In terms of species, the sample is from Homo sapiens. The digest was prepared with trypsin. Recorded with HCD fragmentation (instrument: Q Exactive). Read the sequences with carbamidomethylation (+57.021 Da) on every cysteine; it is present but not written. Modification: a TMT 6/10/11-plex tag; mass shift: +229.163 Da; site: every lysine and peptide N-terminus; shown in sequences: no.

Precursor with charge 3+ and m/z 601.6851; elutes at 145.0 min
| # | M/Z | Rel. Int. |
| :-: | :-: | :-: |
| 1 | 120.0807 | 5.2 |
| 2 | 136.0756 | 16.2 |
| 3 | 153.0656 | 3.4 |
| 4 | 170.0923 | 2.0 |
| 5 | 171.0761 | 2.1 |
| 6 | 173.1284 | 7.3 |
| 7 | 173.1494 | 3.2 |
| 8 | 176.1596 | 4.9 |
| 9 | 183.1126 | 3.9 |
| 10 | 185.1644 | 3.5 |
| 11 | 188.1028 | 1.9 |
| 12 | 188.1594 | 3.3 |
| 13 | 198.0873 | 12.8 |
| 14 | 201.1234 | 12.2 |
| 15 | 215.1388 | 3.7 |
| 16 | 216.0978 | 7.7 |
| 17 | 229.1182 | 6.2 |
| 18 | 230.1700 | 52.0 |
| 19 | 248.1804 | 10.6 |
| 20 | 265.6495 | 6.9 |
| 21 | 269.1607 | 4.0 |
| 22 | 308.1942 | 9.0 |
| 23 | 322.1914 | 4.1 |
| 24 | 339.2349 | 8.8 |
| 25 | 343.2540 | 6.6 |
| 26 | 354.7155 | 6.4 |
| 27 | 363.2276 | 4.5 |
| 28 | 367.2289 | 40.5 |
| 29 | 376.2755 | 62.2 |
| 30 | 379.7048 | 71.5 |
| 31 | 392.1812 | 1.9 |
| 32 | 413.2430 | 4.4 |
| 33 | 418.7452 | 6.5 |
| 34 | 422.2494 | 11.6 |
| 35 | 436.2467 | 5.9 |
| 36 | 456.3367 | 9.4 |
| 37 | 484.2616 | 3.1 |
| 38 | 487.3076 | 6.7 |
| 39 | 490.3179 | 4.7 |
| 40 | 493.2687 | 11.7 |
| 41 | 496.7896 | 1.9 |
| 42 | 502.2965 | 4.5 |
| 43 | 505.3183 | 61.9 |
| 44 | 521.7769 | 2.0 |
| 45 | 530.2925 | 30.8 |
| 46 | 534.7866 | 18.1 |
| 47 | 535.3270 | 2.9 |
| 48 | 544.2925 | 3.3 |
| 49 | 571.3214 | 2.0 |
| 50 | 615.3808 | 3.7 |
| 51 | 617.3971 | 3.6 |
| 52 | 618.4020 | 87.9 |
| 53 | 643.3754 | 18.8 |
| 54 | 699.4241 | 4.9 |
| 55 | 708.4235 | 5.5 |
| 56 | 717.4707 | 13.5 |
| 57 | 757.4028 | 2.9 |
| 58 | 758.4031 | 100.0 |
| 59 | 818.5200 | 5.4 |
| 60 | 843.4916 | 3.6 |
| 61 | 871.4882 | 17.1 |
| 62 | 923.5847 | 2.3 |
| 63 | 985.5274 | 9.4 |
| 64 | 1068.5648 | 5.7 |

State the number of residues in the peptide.
11 amino acid residues.

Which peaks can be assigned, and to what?
| m/z | ion |
|---|---|
| 376.2755 | y1 |
| 505.3183 | y2 |
| 618.4020 | y3 |
| 717.4707 | y4 |
| 818.5200 | y5 |
| 367.2289 | b1 |
| 530.2925 | b2 |
| 265.6495 | b2 2+ |
| 643.3754 | b3 |
| 322.1914 | b3 2+ |
| 758.4031 | b4 |
| 379.7048 | b4 2+ |
| 871.4882 | b5 |
| 436.2467 | b5 2+ |
| 985.5274 | b6 |
| 493.2687 | b6 2+ |
| 487.3076 | y2-H2O |
| 484.2616 | b6-H2O 2+ |
| 1068.5648 | b7-H2O |
| 534.7866 | b7-H2O 2+ |
| 339.2349 | a1 |
| 502.2965 | a2 |
| 615.3808 | a3 |
| 843.4916 | a5 |
| 173.1284 | int(TV-CO) |
| 183.1126 | int(TV-H2O) |
| 188.1028 | int(NT-CO) |
| 198.0873 | int(NT-H2O) |
| 201.1234 | int(TV) |
| 216.0978 | int(NT) |
| 229.1182 | int(LD) |
| 392.1812 | int(YLD) |
| 136.0756 | imm(Y) |
| 230.1700 | intact tag |

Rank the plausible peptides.
HYLDINTVLEK
Chance of being right: 0.99
Other contenders: none in contention

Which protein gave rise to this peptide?
E3 ubiquitin-protein ligase RNF213 (RNF213, Q63HN8), residues 3172 to 3182.

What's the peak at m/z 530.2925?
m/z 530.2925 is b2: the first 2 residues (HY), charge 1+.

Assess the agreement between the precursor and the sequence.
That is an error of -0.5 ppm, since the calculated m/z is 601.6854.